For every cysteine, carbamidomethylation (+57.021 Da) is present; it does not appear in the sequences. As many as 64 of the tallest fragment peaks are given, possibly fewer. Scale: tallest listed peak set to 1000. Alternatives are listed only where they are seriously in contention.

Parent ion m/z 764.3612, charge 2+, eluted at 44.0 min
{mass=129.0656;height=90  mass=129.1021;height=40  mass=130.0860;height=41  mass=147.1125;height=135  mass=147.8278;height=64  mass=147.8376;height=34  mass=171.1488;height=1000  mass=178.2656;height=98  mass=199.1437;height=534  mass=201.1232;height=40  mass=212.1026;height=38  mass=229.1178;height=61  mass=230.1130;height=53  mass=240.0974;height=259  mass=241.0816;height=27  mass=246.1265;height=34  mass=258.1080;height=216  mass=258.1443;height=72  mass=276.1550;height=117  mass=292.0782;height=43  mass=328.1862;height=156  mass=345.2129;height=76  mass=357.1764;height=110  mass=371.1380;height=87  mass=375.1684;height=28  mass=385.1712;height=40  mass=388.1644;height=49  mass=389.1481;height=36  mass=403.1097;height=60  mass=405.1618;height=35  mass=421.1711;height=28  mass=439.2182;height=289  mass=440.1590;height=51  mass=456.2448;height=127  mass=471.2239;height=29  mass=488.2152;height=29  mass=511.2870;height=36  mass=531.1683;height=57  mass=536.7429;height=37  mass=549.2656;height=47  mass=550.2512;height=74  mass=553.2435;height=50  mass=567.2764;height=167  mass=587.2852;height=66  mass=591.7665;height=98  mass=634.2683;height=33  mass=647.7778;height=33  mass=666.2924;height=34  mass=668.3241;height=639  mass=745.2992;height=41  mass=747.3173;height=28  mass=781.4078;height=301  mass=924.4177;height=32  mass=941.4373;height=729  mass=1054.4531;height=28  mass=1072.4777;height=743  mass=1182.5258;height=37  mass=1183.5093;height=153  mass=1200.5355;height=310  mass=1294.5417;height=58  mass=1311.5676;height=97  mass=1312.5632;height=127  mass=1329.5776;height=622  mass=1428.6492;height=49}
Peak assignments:
m/z 129.1021: y1-H2O
m/z 130.0860: y1-NH3
m/z 147.1125: y1
m/z 171.1488: a2
m/z 199.1437: b2
m/z 201.1232: int(VE-CO)
m/z 212.1026: int(TQ-H2O)
m/z 229.1178: int(VE)
m/z 230.1130: int(TQ)
m/z 240.0974: int(EQ-H2O)
m/z 258.1080: int(EQ)
m/z 258.1443: y2-H2O
m/z 276.1550: y2
m/z 292.0782: int(MC)
m/z 328.1862: b3
m/z 357.1764: int(VEQ)
m/z 371.1380: int(EQM-H2O)
m/z 375.1684: int(CIT)
m/z 389.1481: int(EQM)
m/z 405.1618: int(MCI)
m/z 421.1711: int(QYE)
m/z 439.2182: y3
m/z 456.2448: b4
m/z 471.2239: y7²⁺
m/z 488.2152: int(VEQM)
m/z 536.7429: y8²⁺
m/z 549.2656: y4-H2O
m/z 550.2512: y4-NH3
m/z 567.2764: y4
m/z 587.2852: b5
m/z 591.7665: y9-H2O²⁺
m/z 668.3241: y5
m/z 747.3173: b6
m/z 781.4078: y6
m/z 924.4177: y7-NH3
m/z 941.4373: y7
m/z 1072.4777: y8
m/z 1182.5258: y9-H2O
m/z 1183.5093: y9-NH3
m/z 1200.5355: y9
m/z 1311.5676: y10-H2O
m/z 1312.5632: y10-NH3
m/z 1329.5776: y10
m/z 1428.6492: y11
Proposed peptide: VVEQMCITQYEK
Confidence in the match: confident, 99%
Could also be: none in contention
Calculated monoisotopic mass: 1526.7109 Da | Mass error: -2.0 ppm | Bonds covered: 11 of 11 | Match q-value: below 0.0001 | Source protein: Major prion protein (PRNP, A0A096MLU4)

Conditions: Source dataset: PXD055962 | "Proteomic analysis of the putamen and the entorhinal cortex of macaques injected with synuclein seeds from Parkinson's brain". Sample details: organism: Papio (baboon). Enzyme used for proteolysis: trypsin. Instrument and fragmentation method: Orbitrap Fusion Lumos, HCD.